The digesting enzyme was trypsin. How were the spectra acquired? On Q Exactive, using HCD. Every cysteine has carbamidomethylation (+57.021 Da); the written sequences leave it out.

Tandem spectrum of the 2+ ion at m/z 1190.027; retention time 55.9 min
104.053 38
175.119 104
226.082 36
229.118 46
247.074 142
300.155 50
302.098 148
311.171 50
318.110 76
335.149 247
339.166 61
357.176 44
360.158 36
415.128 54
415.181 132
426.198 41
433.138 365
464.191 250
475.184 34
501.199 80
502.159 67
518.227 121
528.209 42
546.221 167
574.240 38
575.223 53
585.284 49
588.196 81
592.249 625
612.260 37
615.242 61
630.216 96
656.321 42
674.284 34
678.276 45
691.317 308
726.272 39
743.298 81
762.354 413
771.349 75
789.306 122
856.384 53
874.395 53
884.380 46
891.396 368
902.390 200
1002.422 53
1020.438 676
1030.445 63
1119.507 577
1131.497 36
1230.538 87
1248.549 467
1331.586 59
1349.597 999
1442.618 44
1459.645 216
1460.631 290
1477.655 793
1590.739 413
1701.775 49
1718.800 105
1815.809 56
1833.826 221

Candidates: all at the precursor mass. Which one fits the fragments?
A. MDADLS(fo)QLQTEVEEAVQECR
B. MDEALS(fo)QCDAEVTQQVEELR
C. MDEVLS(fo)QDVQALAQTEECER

A - MDADLS(fo)QLQTEVEEAVQECR.

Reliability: 0.90
Marked peaks: 104.05 Imm-M, 175.12 y1, 229.12 int(DL), 247.07 b2, 300.16 int(ADL), 302.10 int(DAD), 318.11 b3, 335.15 y2, 339.17 int(LS(fo)Q-18), 357.18 int(LS(fo)Q), 415.13 b4-18, 415.18 int(DADL), 433.14 b4, 464.19 y3, 518.23 a5, 528.21 b5-18, 546.22 b5, 574.24 y4-18, 575.22 y4-17, 592.25 y4, 674.28 y5-17, 691.32 y5, 762.35 y6, 789.31 b7, 874.40 a8, 884.38 b8-18, 891.40 y7, 902.39 b8, 1002.42 y8-18, 1020.44 y8, 1030.45 b9, 1119.51 y9, 1131.50 b10, 1230.54 y10-18, 1248.55 y10, 1331.59 y11-18, 1349.60 y11, 1459.65 y12-18, 1460.63 y12-17, 1477.66 y12, 1590.74 y13, 1701.78 y14-17, 1718.80 y14, 1815.81 y15-18, 1833.83 y15